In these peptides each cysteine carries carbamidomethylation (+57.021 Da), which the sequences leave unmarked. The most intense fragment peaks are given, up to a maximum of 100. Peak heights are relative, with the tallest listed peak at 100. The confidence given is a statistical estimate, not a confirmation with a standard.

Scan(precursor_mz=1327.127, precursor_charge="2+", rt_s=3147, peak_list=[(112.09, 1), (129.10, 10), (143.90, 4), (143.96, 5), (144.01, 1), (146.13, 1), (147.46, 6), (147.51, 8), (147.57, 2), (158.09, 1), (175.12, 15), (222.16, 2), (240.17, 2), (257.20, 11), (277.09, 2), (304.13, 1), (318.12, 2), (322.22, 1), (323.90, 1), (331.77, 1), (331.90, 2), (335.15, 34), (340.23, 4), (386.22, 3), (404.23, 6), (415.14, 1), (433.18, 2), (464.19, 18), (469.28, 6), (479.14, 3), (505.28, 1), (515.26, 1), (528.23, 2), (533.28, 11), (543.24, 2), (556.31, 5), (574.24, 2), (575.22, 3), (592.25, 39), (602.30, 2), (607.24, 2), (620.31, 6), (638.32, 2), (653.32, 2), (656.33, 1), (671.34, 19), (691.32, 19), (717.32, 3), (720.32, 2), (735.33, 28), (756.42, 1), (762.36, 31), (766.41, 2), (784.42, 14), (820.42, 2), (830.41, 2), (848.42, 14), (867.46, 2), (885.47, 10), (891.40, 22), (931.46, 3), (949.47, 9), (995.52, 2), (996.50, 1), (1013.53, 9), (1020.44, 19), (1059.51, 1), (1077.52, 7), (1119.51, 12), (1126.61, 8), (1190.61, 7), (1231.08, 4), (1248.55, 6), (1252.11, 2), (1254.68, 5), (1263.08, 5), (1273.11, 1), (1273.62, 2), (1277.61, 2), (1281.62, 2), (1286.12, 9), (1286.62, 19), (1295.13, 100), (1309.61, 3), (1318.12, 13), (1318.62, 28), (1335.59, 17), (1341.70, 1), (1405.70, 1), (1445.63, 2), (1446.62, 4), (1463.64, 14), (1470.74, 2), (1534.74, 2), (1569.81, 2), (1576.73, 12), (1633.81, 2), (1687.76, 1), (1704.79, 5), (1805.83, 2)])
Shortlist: {"KKM(ox)ESDLTQLQSEVEEAVQECR": 0.99}
Calculated monoisotopic mass: 2652.2371 Da | Backbone bonds with an ion: 21 of 21 | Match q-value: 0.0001 | From protein: Myosin-6 (MYH6, P13533) | Protein positions: 1730-1751 | Species: Homo sapiens | Stretches of unproven order: none
Explained peaks: 175.12 y1 | 335.15 y2 | 464.19 y3 | 592.25 y4 | 691.32 y5 | 762.36 y6 | 891.40 y7 | 1020.44 y8 | 1119.51 y9 | 1248.55 y10 | 1335.59 y11 | 1463.64 y12 | 1576.73 y13 | 1704.79 y14 | 1805.83 y15 | 1263.08 y21 2+ | 257.20 b2 | 404.23 b3 | 533.28 b4 | 620.31 b5 | 735.33 b6 | 848.42 b7 | 949.47 b8 | 1077.52 b9 | 1190.61 b10 | 1405.70 b12 | 1534.74 b13 | 1633.81 b14 | 158.09 y1-NH3 | 318.12 y2-NH3 | 574.24 y4-H2O | 575.22 y4-NH3 | 1445.63 y12-H2O | 1446.62 y12-NH3 | 1687.76 y14-NH3 | 1231.08 y21-CH4SO 2+ | 240.17 b2-NH3 | 340.23 b3-CH4SO | 386.22 b3-H2O | 469.28 b4-CH4SO | 515.26 b4-H2O | 556.31 b5-CH4SO | 602.30 b5-H2O | 671.34 b6-CH4SO | 717.32 b6-H2O | 784.42 b7-CH4SO | 830.41 b7-H2O | 885.47 b8-CH4SO | 931.46 b8-H2O | 1013.53 b9-CH4SO | 1059.51 b9-H2O | 1126.61 b10-CH4SO | 1341.70 b12-CH4SO | 1470.74 b13-CH4SO | 1569.81 b14-CH4SO | 505.28 a4 | 820.42 a7 | 1295.13 parent-CH4SO 2+ | 1318.12 parent-H2O 2+ | 1318.62 parent-NH3 2+ | 277.09 int M(ox)E | 479.14 int M(ox)ESD | 112.09 immonium R-NH3

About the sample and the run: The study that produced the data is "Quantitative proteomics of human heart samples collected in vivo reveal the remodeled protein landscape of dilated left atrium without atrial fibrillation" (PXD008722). The origin of the sample is Homo sapiens. Sample conditions: material: right atrium biopsy; clinical group: mitral valve regurgitation; fraction: 2. enzyme=trypsin. Measured on Q Exactive (HCD).